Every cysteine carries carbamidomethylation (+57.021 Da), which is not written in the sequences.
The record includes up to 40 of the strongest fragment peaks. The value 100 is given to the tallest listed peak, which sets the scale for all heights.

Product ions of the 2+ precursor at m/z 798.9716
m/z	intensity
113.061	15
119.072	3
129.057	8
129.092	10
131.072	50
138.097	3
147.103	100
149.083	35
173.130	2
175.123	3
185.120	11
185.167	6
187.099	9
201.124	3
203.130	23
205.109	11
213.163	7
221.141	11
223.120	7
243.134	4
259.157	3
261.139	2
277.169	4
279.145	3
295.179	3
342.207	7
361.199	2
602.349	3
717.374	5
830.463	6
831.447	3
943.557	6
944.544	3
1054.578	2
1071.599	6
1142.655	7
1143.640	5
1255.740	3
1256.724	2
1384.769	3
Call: VLELAQLLDQIWR
Assignment confidence: 0.90
Modifications: none
Explained intensity: 16%
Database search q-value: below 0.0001
Organism: Homo sapiens
Measured neutral mass: 1595.929 Da
Annotation:
113.061	15	?
119.072	3	?
129.057	8	?
129.092	10	?
131.072	50	?
138.097	3	?
147.103	100	?
149.083	35	?
173.130	2	?
175.123	3	y1
185.120	11	?
185.167	6	a2
187.099	9	?
201.124	3	?
203.130	23	?
205.109	11	?
213.163	7	b2
221.141	11	?
223.120	7	?
243.134	4	?
259.157	3	?
261.139	2	?
277.169	4	?
279.145	3	?
295.179	3	?
342.207	7	b3
361.199	2	y2
602.349	3	y4
717.374	5	y5
830.463	6	y6
831.447	3	?
943.557	6	y7
944.544	3	?
1054.578	2	y8-17
1071.599	6	y8
1142.655	7	y9
1143.640	5	?
1255.740	3	y10
1256.724	2	?
1384.769	3	y11

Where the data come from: The sample derives from Homo sapiens. Human proximal tubular HK-2 cells were exposed to sodium oxalate (with sodium selenite also studied) to investigate oxalate-induced injury and ferroptosis by label-free proteomics. These runs hold untreated HK-2 cells and sodium oxalate-treated cells, three replicates each. Sample conditions: strain: HK-2; material: cells. Protein cleavage by trypsin. Acquired on Q Exactive with HCD.